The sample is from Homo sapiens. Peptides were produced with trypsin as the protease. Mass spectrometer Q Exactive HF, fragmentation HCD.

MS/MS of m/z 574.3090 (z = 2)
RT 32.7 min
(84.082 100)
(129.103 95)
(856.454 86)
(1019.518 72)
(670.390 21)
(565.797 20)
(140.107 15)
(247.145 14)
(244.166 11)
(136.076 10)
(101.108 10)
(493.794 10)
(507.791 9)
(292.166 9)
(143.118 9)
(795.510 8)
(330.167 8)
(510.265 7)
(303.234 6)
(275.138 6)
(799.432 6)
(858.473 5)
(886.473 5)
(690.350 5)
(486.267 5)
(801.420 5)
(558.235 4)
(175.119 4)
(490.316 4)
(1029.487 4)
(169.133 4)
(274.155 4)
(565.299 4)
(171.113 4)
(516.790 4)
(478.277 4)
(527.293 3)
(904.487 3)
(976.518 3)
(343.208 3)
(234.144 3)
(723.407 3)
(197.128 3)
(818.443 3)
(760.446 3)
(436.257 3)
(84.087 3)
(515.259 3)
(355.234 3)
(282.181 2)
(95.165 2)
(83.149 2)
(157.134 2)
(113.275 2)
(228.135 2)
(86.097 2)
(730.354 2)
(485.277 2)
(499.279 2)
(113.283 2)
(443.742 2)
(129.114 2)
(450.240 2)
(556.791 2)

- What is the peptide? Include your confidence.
  KYGEK[Propionyl]RPVD
Probability correct: 90%

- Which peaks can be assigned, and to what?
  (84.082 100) imm. K-NH3
(129.103 95) unknown
(856.454 86) y7
(1019.518 72) y8
(670.390 21) y5
(565.797 20) precursor-NH3^2
(140.107 15) unknown
(247.145 14) unknown
(244.166 11) unknown
(136.076 10) imm. Y
(101.108 10) a1
(493.794 10) unknown
(507.791 9) b8^2
(292.166 9) b2
(143.118 9) unknown
(795.510 8) unknown
(330.167 8) y3
(510.265 7) y8^2
(303.234 6) unknown
(275.138 6) b2-NH3
(799.432 6) y6
(858.473 5) unknown
(886.473 5) unknown
(690.350 5) unknown
(486.267 5) y4
(801.420 5) b6-NH3
(558.235 4) unknown
(175.119 4) unknown
(490.316 4) unknown
(1029.487 4) unknown
(169.133 4) int(PV-CO)
(274.155 4) b2-H2O
(565.299 4) precursor-H2O^2
(171.113 4) unknown
(516.790 4) unknown
(478.277 4) unknown
(527.293 3) int(GEK[Propionyl]R)
(904.487 3) unknown
(976.518 3) unknown
(343.208 3) unknown
(234.144 3) unknown
(723.407 3) unknown
(197.128 3) int(PV)
(818.443 3) unknown
(760.446 3) unknown
(436.257 3) unknown
(84.087 3) unknown
(515.259 3) unknown
(355.234 3) unknown
(282.181 2) unknown
(95.165 2) unknown
(83.149 2) unknown
(157.134 2) unknown
(113.275 2) unknown
(228.135 2) unknown
(86.097 2) unknown
(730.354 2) unknown
(485.277 2) unknown
(499.279 2) b8-NH3^2
(113.283 2) unknown
(443.742 2) unknown
(129.114 2) imm. R
(450.240 2) unknown
(556.791 2) unknown

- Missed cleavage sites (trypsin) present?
  1 missed, following K1.

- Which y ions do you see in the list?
  y3, y4, y5, y6, y7 and y8.

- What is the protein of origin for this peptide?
  Ubiquitin-conjugating enzyme E2 L3 (UBE2L3, P68036), residues 146 to 154 (shared; other genes: 1).